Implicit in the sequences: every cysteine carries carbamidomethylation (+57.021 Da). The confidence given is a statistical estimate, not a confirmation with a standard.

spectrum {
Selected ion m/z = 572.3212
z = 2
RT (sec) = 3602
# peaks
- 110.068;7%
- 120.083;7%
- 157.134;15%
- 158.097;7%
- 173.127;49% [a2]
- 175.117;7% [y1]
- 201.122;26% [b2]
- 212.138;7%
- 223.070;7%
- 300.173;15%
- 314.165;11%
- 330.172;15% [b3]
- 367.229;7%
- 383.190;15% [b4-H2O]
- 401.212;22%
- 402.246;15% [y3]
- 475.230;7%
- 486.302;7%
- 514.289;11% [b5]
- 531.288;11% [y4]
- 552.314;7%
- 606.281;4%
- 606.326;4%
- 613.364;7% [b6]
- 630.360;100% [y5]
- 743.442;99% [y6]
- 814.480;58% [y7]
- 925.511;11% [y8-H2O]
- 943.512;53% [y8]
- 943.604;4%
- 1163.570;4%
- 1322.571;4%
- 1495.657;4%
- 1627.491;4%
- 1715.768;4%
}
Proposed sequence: SLEAIVEQVR
Conf.: 0.99
Other contenders: none
Modified residues: none
Formula: C49H86N14O17
Monoisotopic mass: 1142.6295 Da
Backbone bonds with an ion: 7 of 9
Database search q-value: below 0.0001

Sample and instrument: enzyme=trypsin. The experiment used TripleTOF 5600 as its mass spectrometer.